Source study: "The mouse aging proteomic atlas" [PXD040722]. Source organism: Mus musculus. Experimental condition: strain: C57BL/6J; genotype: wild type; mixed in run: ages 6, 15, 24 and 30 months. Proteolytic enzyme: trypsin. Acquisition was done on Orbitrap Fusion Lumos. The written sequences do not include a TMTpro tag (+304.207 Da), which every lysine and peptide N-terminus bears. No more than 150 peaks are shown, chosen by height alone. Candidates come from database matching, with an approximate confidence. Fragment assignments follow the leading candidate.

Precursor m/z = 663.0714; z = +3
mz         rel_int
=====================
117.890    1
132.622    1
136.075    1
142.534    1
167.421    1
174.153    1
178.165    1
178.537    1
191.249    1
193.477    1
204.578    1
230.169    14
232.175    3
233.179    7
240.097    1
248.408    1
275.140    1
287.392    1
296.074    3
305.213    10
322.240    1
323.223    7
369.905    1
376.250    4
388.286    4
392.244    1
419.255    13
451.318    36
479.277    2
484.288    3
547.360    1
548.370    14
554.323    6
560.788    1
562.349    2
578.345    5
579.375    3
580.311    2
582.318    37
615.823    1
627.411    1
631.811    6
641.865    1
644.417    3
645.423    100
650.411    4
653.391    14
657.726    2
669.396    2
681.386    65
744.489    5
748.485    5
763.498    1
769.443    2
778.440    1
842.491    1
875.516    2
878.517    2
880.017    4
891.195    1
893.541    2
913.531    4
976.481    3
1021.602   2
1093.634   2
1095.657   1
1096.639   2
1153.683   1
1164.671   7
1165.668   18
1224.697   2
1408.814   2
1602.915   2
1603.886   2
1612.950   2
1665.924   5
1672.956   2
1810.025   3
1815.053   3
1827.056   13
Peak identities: 305.21 cleaved tag, 376.25 b1, 451.32 y1, 562.35 y2-NH3, 579.38 y2, 650.41 y3, 669.40 b7²⁺, 763.50 y4, 875.52 y5-NH3, 1095.66 b5, 1224.70 b6, 1408.81 b8
Ranked matches:
1. ATGKEELAQK, very likely
PTMs: only the fixed ones | Calculated mass: 1986.1931 Da | Precursor error: -0.4 ppm | Matched intensity: 14% | From protein: Nesprin-1 (Syne1, Q6ZWR6) | Residues: 5063-5072 | Taxon: Mus musculus | Precursor neutral mass: 1986.192 Da